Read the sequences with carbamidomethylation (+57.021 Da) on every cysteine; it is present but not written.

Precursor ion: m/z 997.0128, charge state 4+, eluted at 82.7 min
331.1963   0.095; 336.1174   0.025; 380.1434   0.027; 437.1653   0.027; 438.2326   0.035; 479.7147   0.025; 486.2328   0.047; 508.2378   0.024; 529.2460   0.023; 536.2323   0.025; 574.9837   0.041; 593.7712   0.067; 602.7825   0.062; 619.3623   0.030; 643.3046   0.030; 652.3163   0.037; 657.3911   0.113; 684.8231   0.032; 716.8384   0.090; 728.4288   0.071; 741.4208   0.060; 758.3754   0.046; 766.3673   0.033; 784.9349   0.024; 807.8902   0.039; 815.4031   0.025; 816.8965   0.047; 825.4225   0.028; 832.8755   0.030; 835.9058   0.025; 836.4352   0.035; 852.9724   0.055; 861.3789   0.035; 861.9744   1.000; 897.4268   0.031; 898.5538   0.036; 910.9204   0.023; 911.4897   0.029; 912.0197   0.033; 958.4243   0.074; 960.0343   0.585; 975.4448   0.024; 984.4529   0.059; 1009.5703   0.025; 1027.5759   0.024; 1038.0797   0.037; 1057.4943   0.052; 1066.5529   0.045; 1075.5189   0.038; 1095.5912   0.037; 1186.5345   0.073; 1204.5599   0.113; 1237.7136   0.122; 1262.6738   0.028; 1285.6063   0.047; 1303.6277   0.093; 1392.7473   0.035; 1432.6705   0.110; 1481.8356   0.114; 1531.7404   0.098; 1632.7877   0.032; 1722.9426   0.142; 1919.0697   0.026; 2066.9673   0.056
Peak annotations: y3 at 331.1963; y6 at 657.3911; y7 at 728.4288; y10 at 1027.5759; y12 at 1237.7136; y12++ at 619.3623; y14 at 1481.8356; y14++ at 741.4208; y15++ at 784.9349; y17 at 1722.9426; y17++ at 861.9744; y17+++ at 574.9837; y19 at 1919.0697; y19++ at 960.0343; y20++ at 1009.5703; y21++ at 1038.0797; y22++ at 1095.5912; b6 at 758.3754; b7 at 815.4031; b9 at 1075.5189; b10 at 1204.5599; b10++ at 602.7825; b11 at 1303.6277; b11++ at 652.3163; b12 at 1432.6705; b12++ at 716.8384; b13 at 1531.7404; b13++ at 766.3673; b14 at 1632.7877; b14++ at 816.8965; b17++ at 984.4529; b18 at 2066.9673; y17-H2O++ at 852.9724; b14-H2O++ at 807.8902; b17-H2O++ at 975.4448; YDG internal at 336.1174; TYD internal at 380.1434; TYDG internal at 437.1653; PVPGS internal at 438.2326; PGSPF internal at 486.2328
Peptide: FVPREEGPYEVEVTYDGVPVPGSPFPLEAVAPTKPSK
Match probability: 99%
Mods: none
Elemental formula: C185H278N42O56
Calculated monoisotopic mass: 3984.0197 Da
Explained intensity: 81%
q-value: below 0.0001
Observed mass: 3984.022 Da
Stretches of unproven order: F1-E6, P8-Y9, P19-V20, P21-G22, P24-F25, P26-L27, E28-V30, P32-K34, P35-K37

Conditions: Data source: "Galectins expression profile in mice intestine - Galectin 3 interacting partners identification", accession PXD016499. The sample is from Mus musculus. Jejunum enterocyte lysates (Triton X-100/NP40); lactose-agarose pull-down with on-bead trypsin/LysC digestion, or Gal3-His Ni-NTA pull-down, SDS-PAGE band, in-gel digestion, StageTip desalting; nanoLC-MS/MS on Q Exactive HF-X or Orbitrap Fusion. Recorded for this sample: strain: C57BL/6; material: jejunum enterocytes. The peptides come from proteins digested with trypsin. Peptides were fragmented with HCD.